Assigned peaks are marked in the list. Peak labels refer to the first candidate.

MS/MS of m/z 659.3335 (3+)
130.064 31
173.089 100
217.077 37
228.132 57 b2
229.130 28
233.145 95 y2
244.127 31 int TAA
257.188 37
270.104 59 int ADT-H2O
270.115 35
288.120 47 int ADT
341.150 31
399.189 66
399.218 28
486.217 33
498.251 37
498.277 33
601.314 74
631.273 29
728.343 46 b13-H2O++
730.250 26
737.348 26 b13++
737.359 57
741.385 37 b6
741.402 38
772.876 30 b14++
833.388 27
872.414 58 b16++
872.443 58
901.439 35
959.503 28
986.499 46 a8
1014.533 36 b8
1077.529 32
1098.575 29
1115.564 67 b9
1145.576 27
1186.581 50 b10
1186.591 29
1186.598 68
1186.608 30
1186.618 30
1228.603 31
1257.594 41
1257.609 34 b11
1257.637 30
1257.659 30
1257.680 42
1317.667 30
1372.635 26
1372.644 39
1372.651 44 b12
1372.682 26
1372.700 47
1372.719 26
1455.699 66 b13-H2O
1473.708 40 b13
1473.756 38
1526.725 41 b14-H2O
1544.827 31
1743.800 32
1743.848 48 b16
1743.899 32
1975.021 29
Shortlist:
#1 LNEDLRSWTAADTAAQIT [near certain, 99%]
PTMs: none
Precursor mass error: +7.1 ppm
Explained intensity: 37%
Backbone bonds with an ion: 10 of 17
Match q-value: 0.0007
Observed mass: 1974.979 Da

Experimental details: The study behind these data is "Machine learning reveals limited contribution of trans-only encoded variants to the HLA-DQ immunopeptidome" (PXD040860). Taxon: Homo sapiens. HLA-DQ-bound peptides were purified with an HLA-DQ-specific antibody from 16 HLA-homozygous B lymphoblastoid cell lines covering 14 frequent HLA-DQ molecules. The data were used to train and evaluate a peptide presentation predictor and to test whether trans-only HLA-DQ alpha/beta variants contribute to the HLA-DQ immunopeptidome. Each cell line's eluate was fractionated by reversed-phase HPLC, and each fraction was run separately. Sample details: run type: fraction series; strain: IHW09060; material: HLA-homozygous B lymphoblastoid cells; medium: RPMI with 15% fetal bovine serum and sodium pyruvate; extract: HLA-DQ-bound peptides (SPVL3 antibody affinity eluate); fraction: RP-HPLC fraction 22. Keep in mind that nobody digested this sample with a protease before measuring it. What were the spectra measured on? TripleTOF 5600.